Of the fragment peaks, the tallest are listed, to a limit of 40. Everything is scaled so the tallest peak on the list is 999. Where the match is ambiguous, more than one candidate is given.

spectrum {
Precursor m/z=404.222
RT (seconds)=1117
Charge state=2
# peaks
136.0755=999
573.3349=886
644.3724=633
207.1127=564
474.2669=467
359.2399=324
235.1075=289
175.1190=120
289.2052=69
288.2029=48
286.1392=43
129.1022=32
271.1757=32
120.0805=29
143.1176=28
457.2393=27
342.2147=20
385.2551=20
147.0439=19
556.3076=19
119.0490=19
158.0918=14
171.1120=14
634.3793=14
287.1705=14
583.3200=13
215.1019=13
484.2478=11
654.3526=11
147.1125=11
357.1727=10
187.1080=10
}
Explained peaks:
- y1+ +R, 175.1190
- y2+ +L, 288.2029
- y3+ +A, 359.2399
- y4+ +D, 474.2669
- y5+ +V, 573.3349
- y5++, 287.1705
- y6+ +A, 644.3724
- b2+ +YA, 235.1075
- y1-NH3+, 158.0918
- y2-NH3+, 271.1757
- y3-NH3+, 342.2147
- y4-NH3+, 457.2393
- y5-NH3+, 556.3076
- a2+, 207.1127
- int AV-CO, 143.1176
- int AV, 171.1120
- int VD-CO, 187.1080
- int VD, 215.1019
- int AVD, 286.1392
- imm. Y, 136.0755
Proposed peptides:
- YAVDALR | 0.99
Modifications: none; Calculated monoisotopic mass: 806.4287 Da; Intensity explained: 95%; Backbone bonds with an ion: 6 of 6; Protein: Meso-diaminopimelate D-dehydrogenase (Amuc_0581, B2UPE1)

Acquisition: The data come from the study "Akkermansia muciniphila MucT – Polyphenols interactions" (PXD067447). Source organism: Akkermansia muciniphila ATCC BAA-835. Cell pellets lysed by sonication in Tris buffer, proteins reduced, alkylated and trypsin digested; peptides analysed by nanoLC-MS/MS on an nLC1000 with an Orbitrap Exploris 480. Sample conditions: strain: MucT (ATCC BAA-835); material: cells; medium: basal medium; treatment: vehicle control; time: 21 h. Peptides were generated by digestion with trypsin. Precursors were fragmented using HCD; instrument: Orbitrap Exploris 480.